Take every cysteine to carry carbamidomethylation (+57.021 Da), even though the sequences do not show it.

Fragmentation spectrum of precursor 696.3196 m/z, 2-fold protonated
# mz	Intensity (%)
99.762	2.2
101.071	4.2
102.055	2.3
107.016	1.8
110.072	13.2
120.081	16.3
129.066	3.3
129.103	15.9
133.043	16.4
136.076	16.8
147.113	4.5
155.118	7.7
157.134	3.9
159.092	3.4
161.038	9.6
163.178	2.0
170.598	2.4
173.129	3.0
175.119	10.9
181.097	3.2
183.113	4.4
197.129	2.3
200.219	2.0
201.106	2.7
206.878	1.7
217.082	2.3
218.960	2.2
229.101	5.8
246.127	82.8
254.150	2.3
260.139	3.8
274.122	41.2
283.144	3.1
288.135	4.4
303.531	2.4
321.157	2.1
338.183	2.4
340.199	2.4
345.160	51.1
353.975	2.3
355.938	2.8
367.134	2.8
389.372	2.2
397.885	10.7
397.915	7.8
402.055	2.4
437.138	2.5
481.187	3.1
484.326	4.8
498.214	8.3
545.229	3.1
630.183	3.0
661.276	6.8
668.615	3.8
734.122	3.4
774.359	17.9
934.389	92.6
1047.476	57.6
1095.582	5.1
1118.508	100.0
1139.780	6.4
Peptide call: CLAICLYCYR
Probability correct: 0.99
Molecular formula: C60H94N16O16S3
Mass error: +3.6 ppm
Intensity explained: 71%
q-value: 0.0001
Source protein: Apple domain-containing protein (A0A3Q0KUW7)
Residues: 48-57
Assigned peaks: 133.043 is a1, 136.076 is Y immonium, 175.119 is y1, 246.127 is a2, 274.122 is b2, 321.157 is y2-NH3, 338.183 is y2, 345.160 is b3, 481.187 is y3-NH3, 498.214 is y3, 661.276 is y4, 774.359 is y5, 934.389 is y6, 1047.476 is y7, 1118.508 is y8

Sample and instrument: The biological material was derived from Schistosoma mansoni. Sample details: material: esophageal fragment; time: adult, 45 days after mouse infection. The proteins were cleaved with trypsin.